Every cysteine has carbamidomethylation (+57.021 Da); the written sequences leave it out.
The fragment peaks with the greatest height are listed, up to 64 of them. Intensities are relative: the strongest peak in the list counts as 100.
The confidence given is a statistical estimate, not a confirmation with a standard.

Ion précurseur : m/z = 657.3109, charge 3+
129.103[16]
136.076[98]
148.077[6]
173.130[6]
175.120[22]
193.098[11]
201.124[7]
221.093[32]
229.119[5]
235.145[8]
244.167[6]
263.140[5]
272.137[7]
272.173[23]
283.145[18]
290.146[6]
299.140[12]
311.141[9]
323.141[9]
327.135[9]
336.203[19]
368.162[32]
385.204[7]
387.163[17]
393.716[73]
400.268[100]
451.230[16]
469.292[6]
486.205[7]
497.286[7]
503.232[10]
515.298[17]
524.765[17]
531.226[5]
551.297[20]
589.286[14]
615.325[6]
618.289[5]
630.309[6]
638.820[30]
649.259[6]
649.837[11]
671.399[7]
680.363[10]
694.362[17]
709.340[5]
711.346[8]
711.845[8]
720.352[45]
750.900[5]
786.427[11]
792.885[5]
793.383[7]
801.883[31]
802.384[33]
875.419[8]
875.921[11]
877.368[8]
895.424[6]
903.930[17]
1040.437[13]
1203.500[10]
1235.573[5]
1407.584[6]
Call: YGFYYVEFN(+0.98)DRN(+0.98)KPR 99%
Mods: deamidation on N9 and deamidation on N12 | Bonds covered: 14 of 14 | Organism: Homo sapiens | Precursor neutral mass: 1968.911 Da | Residues whose order the peaks leave open: none
Explained peaks:
ion	m/z
imm Y	136.08
y1	175.12
a2	193.10
internal VE-CO	201.12
b2	221.09
internal VE	229.12
internal YV-CO	235.15
internal YV	263.14
internal DR	272.14
y2	272.17
internal FY-CO	283.15
internal YY-CO	299.14
internal FY	311.14
internal YY	327.14
y5 2+	336.20
b3	368.16
y6-NH3 2+	385.20
internal N(+0.98)DR	387.16
y6 2+	393.72
y3	400.27
y7 2+	451.23
y4-H2O	497.29
a4	503.23
y4	515.30
y8 2+	524.77
b4	531.23
y9 2+	589.29
y10-NH3 2+	630.31
y10 2+	638.82
y5	671.40
y11-H2O 2+	711.35
y11-NH3 2+	711.85
y11 2+	720.35
y6	786.43
y12-H2O 2+	792.89
y12-H2O 2+ isotope	793.38
y12 2+	801.88
y12 2+ isotope	802.38
y13 2+	875.42
y13 2+ isotope	875.92
y14-NH3 2+	895.42
y14 2+	903.93

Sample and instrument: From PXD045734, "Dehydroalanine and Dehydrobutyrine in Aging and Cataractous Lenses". Organism of origin: Homo sapiens. The sample: material: lens fiber cells; extract: urea-insoluble fraction; lens region: outer nucleus. The proteins had been digested by trypsin. For these measurements the instrument was Q Exactive and fragmentation was done by HCD.